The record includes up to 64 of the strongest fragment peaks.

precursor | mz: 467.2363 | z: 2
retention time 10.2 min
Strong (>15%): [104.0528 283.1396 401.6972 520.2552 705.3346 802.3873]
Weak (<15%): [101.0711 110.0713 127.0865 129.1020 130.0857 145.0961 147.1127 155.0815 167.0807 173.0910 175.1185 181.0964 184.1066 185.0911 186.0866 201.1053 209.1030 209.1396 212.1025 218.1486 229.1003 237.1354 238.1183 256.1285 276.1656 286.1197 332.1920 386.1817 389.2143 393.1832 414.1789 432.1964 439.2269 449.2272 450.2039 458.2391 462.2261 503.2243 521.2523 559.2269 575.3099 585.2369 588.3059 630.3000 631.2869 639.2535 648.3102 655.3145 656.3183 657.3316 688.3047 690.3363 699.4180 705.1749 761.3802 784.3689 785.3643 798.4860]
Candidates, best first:
* TAADLGETR | 0.90
Chemical formula: C37H64N12O16
Precursor error: +1.8 ppm
Backbone bonds with an ion: 6 of 8
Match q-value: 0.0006
Protein: indole-3-glycerol-phosphate synthase (Amuc_0552, B2UP20)
Species: Akkermansia muciniphila
Measured neutral mass: 932.458 Da
Order taken from the database: T1-A2, G6-E7
Matched peaks:
175.1185  y1
276.1656  y2
462.2261  y4
575.3099  y5
690.3363  y6
761.3802  y7
173.0910  b2
155.0815  b2-H2O
145.0961  a2
Likely co-fragmented peptide: MPGQMGNAK (2+), giving y1 147.1127, y2 218.1486, b2 229.1003, b3 286.1197, y3 332.1920, y4 389.2143, b4 414.1789, y5 520.2552, y6 648.3102, y7 705.3346, y8 802.3873

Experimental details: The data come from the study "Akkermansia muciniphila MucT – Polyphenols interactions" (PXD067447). The specimen is from Akkermansia muciniphila ATCC BAA-835. Sample conditions: strain: MucT (ATCC BAA-835); material: cells; medium: basal medium; treatment: vehicle control; time: 12 h. Digestion was done with trypsin. MS/MS on Orbitrap Exploris 480, fragmentation by HCD.